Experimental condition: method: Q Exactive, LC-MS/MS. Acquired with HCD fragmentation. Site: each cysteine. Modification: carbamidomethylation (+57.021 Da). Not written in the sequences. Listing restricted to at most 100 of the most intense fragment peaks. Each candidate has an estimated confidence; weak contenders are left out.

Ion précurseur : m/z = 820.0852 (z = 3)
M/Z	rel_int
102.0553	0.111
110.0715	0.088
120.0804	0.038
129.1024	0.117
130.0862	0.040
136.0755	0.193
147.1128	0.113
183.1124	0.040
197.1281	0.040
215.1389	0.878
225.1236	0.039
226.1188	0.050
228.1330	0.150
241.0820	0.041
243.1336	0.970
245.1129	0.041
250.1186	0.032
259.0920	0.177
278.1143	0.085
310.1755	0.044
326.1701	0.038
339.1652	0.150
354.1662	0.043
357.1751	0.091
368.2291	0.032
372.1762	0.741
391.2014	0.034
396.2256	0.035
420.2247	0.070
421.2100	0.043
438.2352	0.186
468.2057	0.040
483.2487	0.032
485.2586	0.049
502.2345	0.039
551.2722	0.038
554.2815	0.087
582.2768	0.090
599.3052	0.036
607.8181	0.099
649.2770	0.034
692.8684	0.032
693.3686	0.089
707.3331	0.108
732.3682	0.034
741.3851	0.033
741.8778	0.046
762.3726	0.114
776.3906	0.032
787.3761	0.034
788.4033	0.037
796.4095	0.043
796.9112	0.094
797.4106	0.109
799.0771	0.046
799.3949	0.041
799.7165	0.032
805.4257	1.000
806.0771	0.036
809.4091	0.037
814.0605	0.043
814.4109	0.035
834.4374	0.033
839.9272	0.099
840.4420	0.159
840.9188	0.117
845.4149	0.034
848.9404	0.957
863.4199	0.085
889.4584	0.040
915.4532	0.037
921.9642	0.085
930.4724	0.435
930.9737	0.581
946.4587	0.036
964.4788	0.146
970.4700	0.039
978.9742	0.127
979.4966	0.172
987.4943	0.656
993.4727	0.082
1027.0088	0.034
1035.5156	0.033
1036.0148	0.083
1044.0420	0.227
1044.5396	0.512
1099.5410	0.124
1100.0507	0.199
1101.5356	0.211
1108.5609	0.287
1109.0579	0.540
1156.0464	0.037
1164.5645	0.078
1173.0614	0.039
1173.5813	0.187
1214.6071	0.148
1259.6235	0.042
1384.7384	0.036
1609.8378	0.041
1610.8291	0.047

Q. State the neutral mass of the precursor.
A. The value is 2457.234 Da, the product of (m/z − 1.00728) and 3.

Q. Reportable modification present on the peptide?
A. No reportable modification.

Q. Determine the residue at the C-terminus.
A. The residue is lysine (K).

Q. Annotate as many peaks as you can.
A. 102.0553 (imm. E), 110.0715 (imm. H), 129.1024 (y1-18), 130.0862 (y1-17), 136.0755 (imm. Y), 147.1128 (y1), 215.1389 (a2), 225.1236 (b2-18), 226.1188 (int PQ), 228.1330 (int LN), 241.0820 (int EE-18), 243.1336 (b2), 250.1186 (int NY-28), 259.0920 (int EE), 278.1143 (int NY), 310.1755 (y2), 339.1652 (int ELN-18), 354.1662 (y6(2+)), 357.1751 (int ELN), 372.1762 (b3), 396.2256 (int PQGI), 420.2247 (y3-18), 421.2100 (y3-17), 438.2352 (y3), 485.2586 (b4), 551.2722 (y9(2+)), 582.2768 (b5-17), 599.3052 (b5), 607.8181 (y10(2+)), 692.8684 (y12(2+)), 707.3331 (y6), 762.3726 (b6), 796.4095 (y14-18(2+)), 796.9112 (y14-17(2+)), 797.4106 (y14-17(2+) isotope), 805.4257 (y14(2+)), 814.4109 (p-17(3+)), 839.9272 (y15-18(2+)), 840.4420 (y15-17(2+)), 845.4149 (y7-18), 848.9404 (y15(2+)), 921.9642 (y16-17(2+)), 930.4724 (y16(2+)), 930.9737 (y16(2+) isotope), 946.4587 (b8), 964.4788 (y8), 978.9742 (y17-17(2+)), 987.4943 (y17(2+)), 1035.5156 (y18-17(2+)), 1044.0420 (y18(2+)), 1044.5396 (y18(2+) isotope), 1099.5410 (y19-18(2+)), 1100.0507 (y19-17(2+)), 1101.5356 (y9), 1108.5609 (y19(2+)), 1109.0579 (y19(2+) isotope), 1164.5645 (y20-17(2+)), 1173.0614 (y20(2+)), 1214.6071 (y10), 1384.7384 (y12), 1609.8378 (y14), 1610.8291 (y14 isotope)

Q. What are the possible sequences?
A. IEELNYSPQGILHTRGPDQYK - 0.99